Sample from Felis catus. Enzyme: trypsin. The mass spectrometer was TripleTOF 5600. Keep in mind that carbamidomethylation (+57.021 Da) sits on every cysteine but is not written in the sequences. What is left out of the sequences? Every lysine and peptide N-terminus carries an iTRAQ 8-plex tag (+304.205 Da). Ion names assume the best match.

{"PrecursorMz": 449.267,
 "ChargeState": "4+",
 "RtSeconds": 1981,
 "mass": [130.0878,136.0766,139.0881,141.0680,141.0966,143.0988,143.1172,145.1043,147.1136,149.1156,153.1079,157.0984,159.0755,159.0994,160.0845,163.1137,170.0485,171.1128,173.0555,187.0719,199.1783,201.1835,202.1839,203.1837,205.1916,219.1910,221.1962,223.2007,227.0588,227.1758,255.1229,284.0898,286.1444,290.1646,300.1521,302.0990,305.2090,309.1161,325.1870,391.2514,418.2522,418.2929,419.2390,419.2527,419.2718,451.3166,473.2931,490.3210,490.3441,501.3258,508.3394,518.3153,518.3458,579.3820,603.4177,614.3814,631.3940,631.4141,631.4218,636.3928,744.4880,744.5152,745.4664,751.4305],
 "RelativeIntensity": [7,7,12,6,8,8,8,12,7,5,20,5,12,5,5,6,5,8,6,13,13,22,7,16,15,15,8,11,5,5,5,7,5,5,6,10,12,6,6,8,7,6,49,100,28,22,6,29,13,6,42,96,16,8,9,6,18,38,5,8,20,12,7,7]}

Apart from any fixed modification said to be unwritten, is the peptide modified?
The answer is no.

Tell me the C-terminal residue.
The residue is lysine (K).

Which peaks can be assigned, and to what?
451.3166 = y1; 508.3394 = y2; 579.3820 = y3; 636.3928 = y4; 751.4305 = y5; 419.2527 = b1; 518.3153 = b2; 631.4141 = b3; 744.4880 = b4; 614.3814 = b3-NH3; 490.3210 = a2; 603.4177 = a3; 143.1172 = internal LG-CO; 159.0755 = internal GE-CO; 171.1128 = internal LG; 173.0555 = internal DG; 187.0719 = internal GE; 199.1783 = internal LL-CO; 227.1758 = internal LL; 300.1521 = internal LGE; 302.0990 = internal GED; 305.2090 = tag ion

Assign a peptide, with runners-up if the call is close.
{"NVLLLGEDGAGK": "99%"}

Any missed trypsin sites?
None were missed.

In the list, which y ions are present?
y1, y2, y3, y4 and y5.

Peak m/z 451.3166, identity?
That peak, m/z 451.3166, is y1: the last residue (K), charge 1+.

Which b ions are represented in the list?
b1, b2, b3 and b4.